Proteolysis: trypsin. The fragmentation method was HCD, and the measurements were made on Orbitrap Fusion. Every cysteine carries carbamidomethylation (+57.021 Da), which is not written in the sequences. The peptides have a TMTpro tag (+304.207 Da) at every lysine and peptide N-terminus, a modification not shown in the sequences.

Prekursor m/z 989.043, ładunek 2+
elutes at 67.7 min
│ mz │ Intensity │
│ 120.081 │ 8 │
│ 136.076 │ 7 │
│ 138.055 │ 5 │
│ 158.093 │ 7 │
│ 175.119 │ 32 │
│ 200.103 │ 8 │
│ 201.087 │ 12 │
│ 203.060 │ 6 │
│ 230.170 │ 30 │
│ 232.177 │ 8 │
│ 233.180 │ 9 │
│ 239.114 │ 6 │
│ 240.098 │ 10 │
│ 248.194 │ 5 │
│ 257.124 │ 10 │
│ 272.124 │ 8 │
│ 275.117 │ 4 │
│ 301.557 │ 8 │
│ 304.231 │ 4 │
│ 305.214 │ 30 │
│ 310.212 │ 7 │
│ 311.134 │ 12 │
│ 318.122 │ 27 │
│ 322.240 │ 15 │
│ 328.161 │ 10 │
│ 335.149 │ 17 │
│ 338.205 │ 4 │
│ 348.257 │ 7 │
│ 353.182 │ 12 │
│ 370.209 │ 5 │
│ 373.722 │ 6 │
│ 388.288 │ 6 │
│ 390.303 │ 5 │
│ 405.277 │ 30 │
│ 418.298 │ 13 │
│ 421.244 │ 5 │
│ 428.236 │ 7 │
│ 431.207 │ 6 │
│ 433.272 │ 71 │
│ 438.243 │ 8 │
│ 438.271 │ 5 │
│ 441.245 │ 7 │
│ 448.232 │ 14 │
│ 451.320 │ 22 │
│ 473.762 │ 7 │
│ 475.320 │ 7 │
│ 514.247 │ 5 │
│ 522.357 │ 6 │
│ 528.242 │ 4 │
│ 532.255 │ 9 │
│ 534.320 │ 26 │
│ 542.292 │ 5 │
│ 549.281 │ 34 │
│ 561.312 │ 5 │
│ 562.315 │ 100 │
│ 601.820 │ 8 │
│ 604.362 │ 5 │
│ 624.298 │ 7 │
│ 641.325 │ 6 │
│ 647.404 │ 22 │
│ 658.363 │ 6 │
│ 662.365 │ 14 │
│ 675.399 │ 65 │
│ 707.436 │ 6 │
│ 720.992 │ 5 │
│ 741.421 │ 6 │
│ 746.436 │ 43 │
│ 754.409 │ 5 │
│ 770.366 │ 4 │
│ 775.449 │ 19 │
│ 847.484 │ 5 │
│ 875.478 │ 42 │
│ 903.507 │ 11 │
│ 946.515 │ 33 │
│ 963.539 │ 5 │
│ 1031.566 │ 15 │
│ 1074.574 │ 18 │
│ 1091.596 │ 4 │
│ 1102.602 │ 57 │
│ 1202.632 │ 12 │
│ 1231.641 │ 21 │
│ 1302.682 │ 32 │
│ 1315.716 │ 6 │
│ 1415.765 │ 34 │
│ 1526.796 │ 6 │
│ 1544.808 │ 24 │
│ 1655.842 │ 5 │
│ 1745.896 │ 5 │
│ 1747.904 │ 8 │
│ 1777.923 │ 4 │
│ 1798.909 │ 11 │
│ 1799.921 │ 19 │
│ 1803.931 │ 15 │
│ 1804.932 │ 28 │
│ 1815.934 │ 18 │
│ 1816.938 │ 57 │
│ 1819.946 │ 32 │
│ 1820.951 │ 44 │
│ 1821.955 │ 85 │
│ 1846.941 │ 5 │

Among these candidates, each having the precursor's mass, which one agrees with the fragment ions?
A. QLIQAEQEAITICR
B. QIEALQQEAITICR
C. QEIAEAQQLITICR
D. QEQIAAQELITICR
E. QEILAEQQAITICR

C fits best.

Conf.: 0.99
Assignments: 158.093 y1-17, 175.119 y1, 200.103 int AQ, 201.087 int AE, 257.124 int QQ, 272.124 int AEA, 305.214 tag ion, 318.122 y2-17, 328.161 int AQQ, 335.149 y2, 370.209 int QQL, 405.277 a1, 431.207 y3-17, 433.272 b1, 441.245 int AQQL, 448.232 y3, 532.255 y4-17, 534.320 a2, 549.281 y4, 562.315 b2, 647.404 a3, 662.365 y5, 675.399 b3, 746.436 b4, 775.449 y6, 847.484 a5, 875.478 b5, 903.507 y7, 946.515 b6, 1031.566 y8, 1074.574 b7, 1102.602 y9, 1202.632 b8, 1231.641 y10, 1302.682 y11, 1315.716 b9, 1415.765 y12, 1526.796 y13-18, 1544.808 y13